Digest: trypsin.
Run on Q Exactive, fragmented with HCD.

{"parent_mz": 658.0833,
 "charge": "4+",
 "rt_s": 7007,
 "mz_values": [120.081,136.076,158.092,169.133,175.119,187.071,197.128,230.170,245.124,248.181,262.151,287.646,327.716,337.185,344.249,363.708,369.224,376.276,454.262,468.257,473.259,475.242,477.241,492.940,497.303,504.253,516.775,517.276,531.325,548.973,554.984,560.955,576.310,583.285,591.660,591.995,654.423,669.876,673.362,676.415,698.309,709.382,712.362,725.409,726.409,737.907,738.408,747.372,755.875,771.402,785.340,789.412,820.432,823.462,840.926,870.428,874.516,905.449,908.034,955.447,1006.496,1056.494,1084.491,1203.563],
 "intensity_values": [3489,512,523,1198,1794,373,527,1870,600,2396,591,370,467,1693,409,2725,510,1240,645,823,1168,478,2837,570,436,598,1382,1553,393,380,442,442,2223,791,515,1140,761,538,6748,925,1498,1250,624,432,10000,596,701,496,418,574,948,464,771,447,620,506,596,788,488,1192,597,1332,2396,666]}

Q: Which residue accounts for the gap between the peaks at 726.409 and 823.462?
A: Spacing 97.053 -> proline (P), residue mass 97.053.

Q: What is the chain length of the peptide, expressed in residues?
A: 22 residues in total.

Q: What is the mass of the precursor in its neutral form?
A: 2628.304 Da; that is (m/z − 1.00728) times 4.

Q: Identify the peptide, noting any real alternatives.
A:
1. [TMT6plex]-RGAPDPRVDDDSLGEFPVTNSR | 99%

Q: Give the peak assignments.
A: 120.081: imm F, 158.092: y1-NH3, 169.133: int(PV-CO), 175.119: y1, 187.071: int(GE), 197.128: int(PV), 230.170: cleaved tag, 245.124: y2-NH3, 262.151: y2, 337.185: y6^2, 363.708: b5^2, 468.257: int(DPRV), 475.242: y8^2, 477.241: y4, 497.303: b3-NH3, 504.253: b12^3, 560.955: b14^3, 576.310: y5, 583.285: int(PRVDD), 673.362: y6, 698.309: int(PRVDDD), 709.382: b5-NH3, 712.362: b11^2, 726.409: b5, 755.875: b12^2, 820.432: y7, 823.462: b6, 840.926: b14^2, 905.449: b15^2, 1006.496: y9

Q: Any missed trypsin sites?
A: Cleavage was missed after R1 and R7, for a total of 2.

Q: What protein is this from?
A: Zinc finger protein ubi-d4 (DPF2, Q92785), residues 131 to 152.

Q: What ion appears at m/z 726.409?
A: The m/z 726.409 peak is b5, meaning the first 5 residues (RGAPD), charge 1+.